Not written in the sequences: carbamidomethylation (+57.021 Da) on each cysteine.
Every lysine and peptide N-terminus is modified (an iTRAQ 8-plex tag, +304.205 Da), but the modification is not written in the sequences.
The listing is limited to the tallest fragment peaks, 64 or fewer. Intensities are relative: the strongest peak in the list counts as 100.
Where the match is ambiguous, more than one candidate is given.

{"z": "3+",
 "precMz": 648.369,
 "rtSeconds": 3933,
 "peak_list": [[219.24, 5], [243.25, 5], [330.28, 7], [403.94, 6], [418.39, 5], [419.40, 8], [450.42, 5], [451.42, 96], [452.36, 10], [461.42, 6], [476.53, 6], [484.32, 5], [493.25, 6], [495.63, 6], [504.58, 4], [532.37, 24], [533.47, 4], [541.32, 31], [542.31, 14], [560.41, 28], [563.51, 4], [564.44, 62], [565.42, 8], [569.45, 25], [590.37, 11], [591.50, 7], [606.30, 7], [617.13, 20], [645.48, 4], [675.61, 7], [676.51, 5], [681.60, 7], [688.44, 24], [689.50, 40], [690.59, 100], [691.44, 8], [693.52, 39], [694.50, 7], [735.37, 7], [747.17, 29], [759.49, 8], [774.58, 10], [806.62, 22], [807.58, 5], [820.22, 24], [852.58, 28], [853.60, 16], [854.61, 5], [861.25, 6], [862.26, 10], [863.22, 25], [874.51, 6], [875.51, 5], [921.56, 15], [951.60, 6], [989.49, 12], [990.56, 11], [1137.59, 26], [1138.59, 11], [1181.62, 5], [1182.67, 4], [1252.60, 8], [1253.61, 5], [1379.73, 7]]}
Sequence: NLIEM(ox)SELEIK - 99%
Formula: C71[13C]14H147N19[15N]2O27S | Theoretical neutral mass: 1942.0906 Da | Intensity explained: 59% | Observed mass: 1942.085 Da | Residues whose order the peaks leave open: S6-E7
Fragment assignments:
y4^2+: 403.94
b1: 419.40
y1: 451.42
y1 iso1: 452.36
b5^2+: 461.42
b2: 532.37
b2 iso1: 533.47
b7-H2O^2+: 560.41
y2: 564.44
y2 iso1: 565.42
b7^2+: 569.45
b8-H2O^2+: 617.13
b3: 645.48
b9-H2O^2+: 681.60
b9^2+: 690.59
y3: 693.52
y3 iso1: 694.50
b10^2+: 747.17
b4: 774.58
y4: 806.62
y4 iso1: 807.58
b5: 921.56
b7: 1137.59
b7 iso1: 1138.59
b9: 1379.73

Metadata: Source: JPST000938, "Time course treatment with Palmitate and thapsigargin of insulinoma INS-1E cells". Source organism: Rattus rattus. Sample conditions: material: INS-1E insulinoma cells; strain: INS-1E. Cleaved with trypsin. These are CID spectra acquired on LTQ Orbitrap Velos. The fragment scans are low resolution (about ±0.5 m/z).